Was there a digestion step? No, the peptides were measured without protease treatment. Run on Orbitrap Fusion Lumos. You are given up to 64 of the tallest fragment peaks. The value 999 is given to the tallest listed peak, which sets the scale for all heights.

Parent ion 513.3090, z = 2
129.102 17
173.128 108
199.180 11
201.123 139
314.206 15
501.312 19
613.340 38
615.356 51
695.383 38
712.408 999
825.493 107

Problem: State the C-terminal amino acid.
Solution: Valine, i.e. V.

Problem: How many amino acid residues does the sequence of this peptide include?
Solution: The peptide is 9 residues long.

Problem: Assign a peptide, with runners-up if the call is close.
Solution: SLIPNLRNV 0.99

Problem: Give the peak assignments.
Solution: 501.312: y4 | 615.356: y5 | 712.408: y6 | 825.493: y7 | 201.123: b2 | 314.206: b3 | 695.383: y6-NH3 | 173.128: a2

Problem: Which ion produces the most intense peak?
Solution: mz=712.408; ion=y6; description=the last 6 residues (PNLRNV), charge 1+

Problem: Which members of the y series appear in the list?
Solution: y4, y5, y6 and y7.

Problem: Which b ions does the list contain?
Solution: b2 and b3.

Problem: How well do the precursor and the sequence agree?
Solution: Since the calculated m/z is 513.3087, the error works out to +0.5 ppm.